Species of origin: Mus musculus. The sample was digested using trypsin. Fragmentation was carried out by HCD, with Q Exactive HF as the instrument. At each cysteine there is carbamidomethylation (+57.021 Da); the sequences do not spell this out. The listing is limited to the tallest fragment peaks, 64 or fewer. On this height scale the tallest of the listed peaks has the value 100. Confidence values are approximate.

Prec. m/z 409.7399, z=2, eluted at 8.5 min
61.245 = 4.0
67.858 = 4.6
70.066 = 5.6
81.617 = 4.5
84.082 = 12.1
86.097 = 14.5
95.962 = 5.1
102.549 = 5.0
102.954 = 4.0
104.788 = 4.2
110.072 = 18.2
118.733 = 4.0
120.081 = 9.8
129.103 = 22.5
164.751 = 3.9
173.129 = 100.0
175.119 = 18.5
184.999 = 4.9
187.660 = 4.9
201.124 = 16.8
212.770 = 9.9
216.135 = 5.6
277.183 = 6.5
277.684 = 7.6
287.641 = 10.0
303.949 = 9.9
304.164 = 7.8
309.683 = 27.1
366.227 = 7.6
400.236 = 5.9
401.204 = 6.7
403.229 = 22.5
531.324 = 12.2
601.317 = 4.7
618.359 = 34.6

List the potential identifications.
SLSKVER (prob. 99%)

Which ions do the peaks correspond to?
84.08: imm K-NH3, 86.10: imm L/I, 173.13: a2, 175.12: y1, 201.12: b2, 216.14: int. SK, 304.16: y2, 309.68: y5++, 366.23: y6++, 403.23: y3, 531.32: y4, 618.36: y5